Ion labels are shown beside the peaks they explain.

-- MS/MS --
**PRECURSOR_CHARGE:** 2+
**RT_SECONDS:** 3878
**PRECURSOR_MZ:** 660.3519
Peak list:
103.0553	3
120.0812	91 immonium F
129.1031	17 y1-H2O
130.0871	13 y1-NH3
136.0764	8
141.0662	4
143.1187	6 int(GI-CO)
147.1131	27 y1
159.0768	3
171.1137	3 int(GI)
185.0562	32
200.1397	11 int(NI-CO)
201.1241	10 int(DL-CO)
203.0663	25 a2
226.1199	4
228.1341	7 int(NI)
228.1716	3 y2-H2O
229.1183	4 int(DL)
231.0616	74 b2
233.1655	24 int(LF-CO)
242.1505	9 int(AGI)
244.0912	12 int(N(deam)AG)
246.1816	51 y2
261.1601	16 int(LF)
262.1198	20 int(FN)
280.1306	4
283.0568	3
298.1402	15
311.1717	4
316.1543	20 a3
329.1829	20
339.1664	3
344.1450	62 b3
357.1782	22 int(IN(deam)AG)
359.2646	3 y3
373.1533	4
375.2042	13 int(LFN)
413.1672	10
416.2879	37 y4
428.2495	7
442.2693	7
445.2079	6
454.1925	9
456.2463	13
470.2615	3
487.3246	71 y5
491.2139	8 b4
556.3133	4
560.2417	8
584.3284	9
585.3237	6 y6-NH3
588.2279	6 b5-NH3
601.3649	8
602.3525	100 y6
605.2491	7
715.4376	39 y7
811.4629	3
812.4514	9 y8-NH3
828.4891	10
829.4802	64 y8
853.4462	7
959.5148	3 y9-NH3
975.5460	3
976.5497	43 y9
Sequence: DDLFNIN(deam)AGIVK (99%)
Modified residues: deamidation on N7
Formula: C59H94N14O20
Mass error: +9.4 ppm
Explained intensity: 81%
Backbone bonds with an ion: 10 of 11
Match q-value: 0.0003
Measured neutral mass: 1318.689 Da
Order taken from the database: none

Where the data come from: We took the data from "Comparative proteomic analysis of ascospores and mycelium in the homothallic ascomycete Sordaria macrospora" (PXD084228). Sample source (organism): Sordaria macrospora. The digestion used trypsin. Instrument: Q Exactive HF; fragmentation: HCD.